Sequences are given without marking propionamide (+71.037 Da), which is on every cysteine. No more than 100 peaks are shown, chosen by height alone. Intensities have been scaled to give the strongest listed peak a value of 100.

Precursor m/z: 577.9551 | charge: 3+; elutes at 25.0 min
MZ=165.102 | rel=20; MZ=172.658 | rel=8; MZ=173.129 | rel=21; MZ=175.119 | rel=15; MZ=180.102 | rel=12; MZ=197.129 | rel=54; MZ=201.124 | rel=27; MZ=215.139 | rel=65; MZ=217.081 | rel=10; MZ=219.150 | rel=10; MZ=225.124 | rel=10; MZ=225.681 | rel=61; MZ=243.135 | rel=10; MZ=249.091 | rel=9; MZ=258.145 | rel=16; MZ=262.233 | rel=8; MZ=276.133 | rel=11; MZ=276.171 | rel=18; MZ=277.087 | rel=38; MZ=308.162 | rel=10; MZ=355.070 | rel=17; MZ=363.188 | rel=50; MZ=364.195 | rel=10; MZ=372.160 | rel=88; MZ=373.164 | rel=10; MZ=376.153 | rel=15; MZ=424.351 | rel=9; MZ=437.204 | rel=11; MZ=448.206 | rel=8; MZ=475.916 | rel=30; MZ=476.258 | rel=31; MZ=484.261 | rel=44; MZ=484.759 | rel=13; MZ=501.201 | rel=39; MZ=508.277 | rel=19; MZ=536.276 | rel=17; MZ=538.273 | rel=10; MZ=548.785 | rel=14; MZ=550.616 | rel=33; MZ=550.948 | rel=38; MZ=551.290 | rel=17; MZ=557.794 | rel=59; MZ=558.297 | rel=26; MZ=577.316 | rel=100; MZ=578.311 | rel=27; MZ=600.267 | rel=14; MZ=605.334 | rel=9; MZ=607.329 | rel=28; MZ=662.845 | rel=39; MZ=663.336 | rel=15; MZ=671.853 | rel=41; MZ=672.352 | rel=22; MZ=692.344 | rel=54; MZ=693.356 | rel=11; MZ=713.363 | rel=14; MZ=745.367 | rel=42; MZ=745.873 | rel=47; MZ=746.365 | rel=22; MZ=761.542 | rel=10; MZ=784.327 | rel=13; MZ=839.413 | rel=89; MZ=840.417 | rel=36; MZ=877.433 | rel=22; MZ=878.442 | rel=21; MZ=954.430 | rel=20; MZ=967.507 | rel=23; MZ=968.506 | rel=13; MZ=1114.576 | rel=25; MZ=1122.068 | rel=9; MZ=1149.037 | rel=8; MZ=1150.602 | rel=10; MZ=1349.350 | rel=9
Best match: ELM[Oxidation]EVFKFDTISEK (very strong, 99%)
Modifications: oxidation on M3 | Formula: C78H122N16O26S | Mass error: -0.1 ppm | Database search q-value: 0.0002
Assignments:
173.129	internal IS-CO
201.124	internal IS
215.139	a2
217.081	internal DT
225.124	b2-H2O
243.135	b2
249.091	internal M[Oxidation]E-CO
258.145	y2-H2O
276.171	internal FK
277.087	internal M[Oxidation]E
363.188	y3
364.195	y3 M+1
372.160	b3-H2O
373.164	b3-H2O M+1
376.153	internal M[Oxidation]EV
484.261	y8²⁺
484.759	y8²⁺ M+1
501.201	b4-H2O
548.785	y9-H2O²⁺
557.794	y9²⁺
558.297	y9²⁺ M+1
600.267	b5-H2O
607.329	y10²⁺
662.845	y11-H2O²⁺
663.336	y11-NH3²⁺
671.853	y11²⁺
672.352	y11²⁺ M+1
692.344	y6
713.363	y12-CH4SO²⁺
745.367	y12²⁺
745.873	y12²⁺ M+1
839.413	y7
840.417	y7 M+1
967.507	y8
968.506	y8 M+1
1114.576	y9

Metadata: Peptides were generated by digestion with trypsin. The instrument in this experiment was Orbitrap Exploris 240; ions were fragmented by HCD.